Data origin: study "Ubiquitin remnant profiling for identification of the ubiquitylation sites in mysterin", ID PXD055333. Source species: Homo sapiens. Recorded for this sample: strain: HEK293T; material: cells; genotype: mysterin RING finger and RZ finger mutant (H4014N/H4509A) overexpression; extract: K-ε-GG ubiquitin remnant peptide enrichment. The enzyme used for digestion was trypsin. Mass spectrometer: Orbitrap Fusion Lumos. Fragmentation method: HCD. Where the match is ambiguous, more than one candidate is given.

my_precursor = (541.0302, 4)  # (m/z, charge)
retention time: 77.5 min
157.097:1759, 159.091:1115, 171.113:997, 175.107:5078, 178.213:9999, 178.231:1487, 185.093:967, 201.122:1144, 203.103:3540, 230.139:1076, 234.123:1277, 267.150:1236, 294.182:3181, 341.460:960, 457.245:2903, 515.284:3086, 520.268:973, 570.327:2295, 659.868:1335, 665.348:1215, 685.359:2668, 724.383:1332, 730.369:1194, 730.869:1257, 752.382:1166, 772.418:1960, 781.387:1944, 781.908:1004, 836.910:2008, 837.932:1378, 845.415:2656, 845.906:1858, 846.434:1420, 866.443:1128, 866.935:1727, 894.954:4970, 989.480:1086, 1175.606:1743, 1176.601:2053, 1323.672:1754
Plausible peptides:
#1 TTGIVETHFTFK[GG]DLYFK 0.99
Mods: a diglycine remnant of ubiquitin on K12
Molecular formula: C102H149N23O29
Calculated monoisotopic mass: 2160.0892 Da
Mass error: +1.2 ppm
Bond coverage: 9 of 16
Species: Homo sapiens
Measured neutral mass: 2160.092 Da
Marked peaks:
294.182,y2+
457.245,y3+
570.327,y4+
685.359,y5+
1175.606,y8+
730.369,y10++
845.415,y12++
894.954,y13++
203.103,b2+
836.910,y12-NH3++
185.093,b2-H2O+
175.107,a2+
171.113,internal GI
730.869,y10++ isotope
1176.601,y8+ isotope